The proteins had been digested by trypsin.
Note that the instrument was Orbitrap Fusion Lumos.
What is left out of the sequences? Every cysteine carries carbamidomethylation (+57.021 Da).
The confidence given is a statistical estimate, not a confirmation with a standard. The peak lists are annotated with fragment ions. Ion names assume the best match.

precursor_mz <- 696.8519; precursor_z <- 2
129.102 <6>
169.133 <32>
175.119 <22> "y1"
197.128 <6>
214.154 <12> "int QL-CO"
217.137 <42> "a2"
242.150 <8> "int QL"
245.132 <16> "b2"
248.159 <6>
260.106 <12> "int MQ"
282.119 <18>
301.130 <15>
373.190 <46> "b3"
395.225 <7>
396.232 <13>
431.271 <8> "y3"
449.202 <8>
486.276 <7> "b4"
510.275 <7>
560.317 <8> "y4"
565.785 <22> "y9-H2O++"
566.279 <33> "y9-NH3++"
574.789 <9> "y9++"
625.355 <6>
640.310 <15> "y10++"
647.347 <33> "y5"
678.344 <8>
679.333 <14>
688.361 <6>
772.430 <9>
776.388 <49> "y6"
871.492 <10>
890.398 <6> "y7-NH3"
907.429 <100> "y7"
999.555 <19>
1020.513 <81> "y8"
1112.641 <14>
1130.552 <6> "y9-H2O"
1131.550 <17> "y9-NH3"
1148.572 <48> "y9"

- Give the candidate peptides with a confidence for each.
  - LMQLMESEQKR [99%]

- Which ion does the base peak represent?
  m/z 907.429 is due to y7, that is, the last 7 residues (MESEQKR), charge 1+.

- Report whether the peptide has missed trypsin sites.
  Missed after K10; count 1.

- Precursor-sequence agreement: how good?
  The theoretical m/z is 696.8523, which gives an error of -0.6 ppm.